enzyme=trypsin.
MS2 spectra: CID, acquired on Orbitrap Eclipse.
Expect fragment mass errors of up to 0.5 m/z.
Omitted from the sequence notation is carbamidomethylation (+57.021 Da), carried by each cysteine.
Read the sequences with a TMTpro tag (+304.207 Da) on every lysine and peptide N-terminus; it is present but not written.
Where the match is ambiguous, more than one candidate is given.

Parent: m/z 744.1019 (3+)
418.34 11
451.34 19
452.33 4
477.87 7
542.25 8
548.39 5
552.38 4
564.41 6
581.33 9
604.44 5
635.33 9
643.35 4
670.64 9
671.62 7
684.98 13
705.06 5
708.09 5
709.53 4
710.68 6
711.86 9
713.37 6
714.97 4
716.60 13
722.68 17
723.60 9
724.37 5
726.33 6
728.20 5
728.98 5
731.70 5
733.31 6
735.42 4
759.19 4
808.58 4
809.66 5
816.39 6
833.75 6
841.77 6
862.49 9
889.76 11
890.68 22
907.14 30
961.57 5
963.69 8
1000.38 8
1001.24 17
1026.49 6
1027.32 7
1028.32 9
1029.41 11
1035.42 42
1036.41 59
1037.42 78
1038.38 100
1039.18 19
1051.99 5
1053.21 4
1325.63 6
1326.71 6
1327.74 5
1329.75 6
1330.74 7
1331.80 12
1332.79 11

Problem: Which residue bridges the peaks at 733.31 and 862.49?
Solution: gap=129.18; residue=glutamate (E); residue mass=129.04

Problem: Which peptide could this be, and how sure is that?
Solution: LWEEVGEEAKK
Confidence in the match: 0.99

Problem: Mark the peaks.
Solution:
- 451.34: y1
- 477.87: y3^2
- 635.33: y6^2
- 684.98: y7^2
- 907.14: y10^2
- 418.34: b1
- 604.44: b2
- 733.31: b3
- 862.49: b4
- 961.57: b5
- 890.68: b10^2
- 452.33: y1+i